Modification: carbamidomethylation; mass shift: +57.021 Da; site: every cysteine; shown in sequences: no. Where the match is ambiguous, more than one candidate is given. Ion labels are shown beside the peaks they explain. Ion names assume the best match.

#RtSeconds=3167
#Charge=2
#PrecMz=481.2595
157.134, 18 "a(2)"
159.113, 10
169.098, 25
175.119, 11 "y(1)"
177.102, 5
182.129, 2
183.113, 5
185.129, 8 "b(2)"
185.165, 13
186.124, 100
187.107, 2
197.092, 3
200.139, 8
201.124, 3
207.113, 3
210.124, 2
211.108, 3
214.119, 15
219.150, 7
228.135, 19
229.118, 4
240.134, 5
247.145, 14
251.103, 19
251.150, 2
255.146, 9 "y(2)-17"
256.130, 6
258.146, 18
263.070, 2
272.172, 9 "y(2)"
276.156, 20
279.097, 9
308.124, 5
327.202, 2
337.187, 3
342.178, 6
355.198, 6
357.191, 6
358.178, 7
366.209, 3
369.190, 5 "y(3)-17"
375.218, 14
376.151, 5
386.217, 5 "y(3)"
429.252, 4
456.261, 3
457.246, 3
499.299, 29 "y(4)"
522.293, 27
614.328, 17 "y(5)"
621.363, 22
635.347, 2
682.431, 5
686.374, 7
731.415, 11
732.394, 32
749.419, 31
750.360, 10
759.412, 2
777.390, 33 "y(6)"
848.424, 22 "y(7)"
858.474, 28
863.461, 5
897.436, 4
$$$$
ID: LAYDINPR
Assignment confidence: almost certain
PTMs: none
Chemical formula: C43H68N12O13
Precursor error: +1.6 ppm
Matched intensity: 22%
Bond coverage: 7 of 7
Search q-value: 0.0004
Neutral mass: 960.504 Da
Order not fixed by the main ion series: none

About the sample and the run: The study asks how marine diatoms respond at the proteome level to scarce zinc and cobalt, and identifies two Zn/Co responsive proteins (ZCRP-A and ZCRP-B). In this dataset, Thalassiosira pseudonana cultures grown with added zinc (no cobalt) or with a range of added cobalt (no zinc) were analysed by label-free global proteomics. The sample: organism: Thalassiosira pseudonana; strain: CCMP1335; material: whole cells; treatment: cobalt added (no zinc); time: log phase; medium: EDTA-buffered trace metal seawater medium. The protease here was trypsin. Measurements were performed with Q Exactive as the instrument.